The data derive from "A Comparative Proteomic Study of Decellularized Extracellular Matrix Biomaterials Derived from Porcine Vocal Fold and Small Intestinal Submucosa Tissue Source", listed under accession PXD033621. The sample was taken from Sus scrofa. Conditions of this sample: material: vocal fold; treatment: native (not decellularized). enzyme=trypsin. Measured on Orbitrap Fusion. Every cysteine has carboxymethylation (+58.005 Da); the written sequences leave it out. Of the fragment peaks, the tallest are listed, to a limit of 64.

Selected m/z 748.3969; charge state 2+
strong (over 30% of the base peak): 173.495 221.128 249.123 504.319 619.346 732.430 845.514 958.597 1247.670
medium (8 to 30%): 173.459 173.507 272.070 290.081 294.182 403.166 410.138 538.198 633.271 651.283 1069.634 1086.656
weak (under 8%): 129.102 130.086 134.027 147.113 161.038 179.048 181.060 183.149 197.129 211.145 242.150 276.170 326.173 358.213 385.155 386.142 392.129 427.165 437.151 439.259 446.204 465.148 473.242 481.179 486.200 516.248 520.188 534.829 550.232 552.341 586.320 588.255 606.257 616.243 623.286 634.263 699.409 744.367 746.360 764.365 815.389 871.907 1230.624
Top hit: TFCQLILDPIFK
Probability: 0.99
Modifications: only the fixed ones
Elemental formula: C71H110N14O19S
Monoisotopic mass: 1494.7792 Da
Precursor mass error: +0.0 ppm
Matched intensity: 79%
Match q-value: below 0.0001
Precursor neutral mass: 1494.779 Da
Stretches of unproven order: T1-F2, P9-I10
Fragment annotation: 504.319 [y4+], 845.514 [y7+], 221.128 [a2+], 732.430 [y6+], 958.597 [y8+], 1247.670 [y10+], 249.123 [b2+], 619.346 [y5+], 290.081 [int CQ], 294.182 [y2+], 651.283 [b5+], 403.166 [int CQL], 1086.656 [y9+], 538.198 [b4+], 410.138 [b3+], 1069.634 [y9-NH3+], 633.271 [b5-H2O+], 623.286 [a5+], 326.173 [int LDP], 520.188 [b4-H2O+], 437.151 [int FCQ], 147.113 [y1+], 473.242 [int DPIF], 516.248 [int CQLI], 746.360 [b6-H2O+], 392.129 [b3-H2O+], 764.365 [b6+], 534.829 [y9-H2O++], 358.213 [int PIF], 183.149 [int PI-CO], 550.232 [int FCQL], 130.086 [y1-NH3+], 129.102 [y1-H2O+], 276.170 [y2-H2O+], 439.259 [int ILDP], 242.150 [int QL], 211.145 [int PI]